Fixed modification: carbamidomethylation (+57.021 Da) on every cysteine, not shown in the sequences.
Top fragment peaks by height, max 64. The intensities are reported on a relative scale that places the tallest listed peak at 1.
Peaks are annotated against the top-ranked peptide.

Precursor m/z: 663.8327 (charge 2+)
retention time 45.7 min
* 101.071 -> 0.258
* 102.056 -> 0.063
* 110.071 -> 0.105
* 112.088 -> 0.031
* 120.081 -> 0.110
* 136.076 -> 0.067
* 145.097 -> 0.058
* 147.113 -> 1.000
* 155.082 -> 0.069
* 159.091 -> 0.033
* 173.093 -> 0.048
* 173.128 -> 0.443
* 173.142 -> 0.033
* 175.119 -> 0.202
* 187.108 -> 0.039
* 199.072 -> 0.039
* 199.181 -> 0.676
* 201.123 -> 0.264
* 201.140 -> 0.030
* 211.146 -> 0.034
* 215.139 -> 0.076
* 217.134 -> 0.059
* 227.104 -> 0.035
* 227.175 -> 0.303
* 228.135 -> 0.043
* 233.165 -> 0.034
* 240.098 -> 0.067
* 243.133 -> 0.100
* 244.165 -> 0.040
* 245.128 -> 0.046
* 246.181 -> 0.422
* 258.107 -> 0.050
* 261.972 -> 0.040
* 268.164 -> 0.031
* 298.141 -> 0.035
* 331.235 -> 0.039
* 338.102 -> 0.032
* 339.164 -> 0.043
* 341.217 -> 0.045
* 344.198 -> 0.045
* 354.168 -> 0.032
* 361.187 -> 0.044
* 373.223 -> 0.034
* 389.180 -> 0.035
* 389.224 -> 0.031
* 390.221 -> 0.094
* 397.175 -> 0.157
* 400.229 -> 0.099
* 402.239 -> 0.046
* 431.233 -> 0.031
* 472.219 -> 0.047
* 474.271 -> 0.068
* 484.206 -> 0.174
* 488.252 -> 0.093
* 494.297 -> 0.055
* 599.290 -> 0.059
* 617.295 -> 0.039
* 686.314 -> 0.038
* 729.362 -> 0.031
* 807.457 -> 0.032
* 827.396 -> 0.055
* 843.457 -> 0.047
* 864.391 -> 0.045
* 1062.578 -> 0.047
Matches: no reliable match
Measured neutral mass: 1325.651 Da

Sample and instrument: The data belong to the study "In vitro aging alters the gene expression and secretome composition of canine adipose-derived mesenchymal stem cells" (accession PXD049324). Sample: Canis lupus familiaris. The peptides come from proteins digested with trypsin. The instrument used was Q Exactive Plus.